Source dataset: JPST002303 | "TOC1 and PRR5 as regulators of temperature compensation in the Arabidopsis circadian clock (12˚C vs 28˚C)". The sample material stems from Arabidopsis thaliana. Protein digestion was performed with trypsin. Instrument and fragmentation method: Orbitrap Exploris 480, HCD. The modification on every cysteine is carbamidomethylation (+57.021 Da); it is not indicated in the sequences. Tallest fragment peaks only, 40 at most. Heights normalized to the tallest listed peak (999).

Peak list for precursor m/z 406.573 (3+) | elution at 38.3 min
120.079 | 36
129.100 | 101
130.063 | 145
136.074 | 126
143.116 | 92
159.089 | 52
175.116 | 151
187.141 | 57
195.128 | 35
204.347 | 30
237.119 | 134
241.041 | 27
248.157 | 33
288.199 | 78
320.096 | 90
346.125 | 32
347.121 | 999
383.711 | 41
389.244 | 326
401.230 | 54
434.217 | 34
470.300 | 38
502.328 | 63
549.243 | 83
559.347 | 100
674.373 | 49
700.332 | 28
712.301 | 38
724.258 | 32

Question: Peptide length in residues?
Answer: Number of residues: 10.

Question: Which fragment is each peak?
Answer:
y1: 175.116
y2: 288.199
y3: 389.244
y3²⁺: 195.128
y4: 502.328
y5: 559.347
y6: 674.373
b2²⁺: 129.100
imm. W: 159.089

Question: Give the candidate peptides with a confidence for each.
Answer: KKWTDGLTLR (firm, 99%)

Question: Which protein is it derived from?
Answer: 26S proteasome non-ATPase regulatory subunit 14 homolog (RPN11, Q9LT08), residues 222 to 231; number of other genes with the same peptide: 1.

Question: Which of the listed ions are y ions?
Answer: y1, y2, y3, y4, y5 and y6.

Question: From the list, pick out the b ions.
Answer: b2.